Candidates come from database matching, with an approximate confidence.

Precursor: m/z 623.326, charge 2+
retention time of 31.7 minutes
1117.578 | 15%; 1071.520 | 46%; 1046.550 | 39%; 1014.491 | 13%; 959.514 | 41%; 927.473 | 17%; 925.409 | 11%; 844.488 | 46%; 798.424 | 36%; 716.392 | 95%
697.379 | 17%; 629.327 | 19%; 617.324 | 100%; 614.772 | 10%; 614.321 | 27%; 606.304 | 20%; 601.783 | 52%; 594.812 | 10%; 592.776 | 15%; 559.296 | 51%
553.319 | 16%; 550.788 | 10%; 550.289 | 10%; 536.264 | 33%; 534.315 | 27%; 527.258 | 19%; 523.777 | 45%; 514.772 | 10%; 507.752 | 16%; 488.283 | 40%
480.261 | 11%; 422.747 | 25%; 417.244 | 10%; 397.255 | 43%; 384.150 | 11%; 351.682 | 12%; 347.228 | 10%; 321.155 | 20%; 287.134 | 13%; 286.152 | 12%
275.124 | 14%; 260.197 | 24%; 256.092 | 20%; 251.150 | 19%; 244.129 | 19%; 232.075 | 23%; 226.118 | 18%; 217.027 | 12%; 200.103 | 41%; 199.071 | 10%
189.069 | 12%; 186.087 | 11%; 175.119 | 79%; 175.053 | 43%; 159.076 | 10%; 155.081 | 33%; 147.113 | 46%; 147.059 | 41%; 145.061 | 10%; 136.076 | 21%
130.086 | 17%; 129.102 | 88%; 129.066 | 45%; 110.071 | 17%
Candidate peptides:
- GAASDKVEALER (confidence 99%)
Elemental formula: C51H88N16O20 | Intensity explained: 53% | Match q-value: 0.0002 | Protein: Succinate--CoA ligase [ADP-forming] subunit alpha, mitochondrial (A0A0F7SM56) | Residues: 293-304 | Stretches of unproven order: L10-E11
Explained peaks: y(1) 175.119, y(3) 417.244, y(4) 488.283, y(5) 617.324, y(6) 716.392, y(7) 844.488, y(7)²⁺ 422.747, y(8) 959.514, y(8)²⁺ 480.261, y(9) 1046.550, y(9)²⁺ 523.777, y(10) 1117.578, y(10)²⁺ 559.296, y(11)²⁺ 594.812, b(2) 129.066, b(3) 200.103, b(4) 287.134, b(7) 629.327, b(11) 1071.520, b(11)²⁺ 536.264, y(2)-H2O 286.152, y(9)-H2O²⁺ 514.772, y(10)-H2O²⁺ 550.289, y(10)-NH3²⁺ 550.788, b(5)-H2O 384.150, b(11)-H2O²⁺ 527.258, p-H2O²⁺ 614.321, int AS 159.076, int DK 244.129

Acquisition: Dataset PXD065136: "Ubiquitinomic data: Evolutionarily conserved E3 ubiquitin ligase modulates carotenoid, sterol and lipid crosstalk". The specimen is from Phaffia rhodozyma. Conditions of this sample: strain: CBS 6938; genotype: wild type; material: cells; time: 12 h culture; extract: K-ε-GG ubiquitin remnant peptide enrichment. The sample was digested using trypsin. Fragmentation by HCD; spectra measured on Q Exactive HF-X.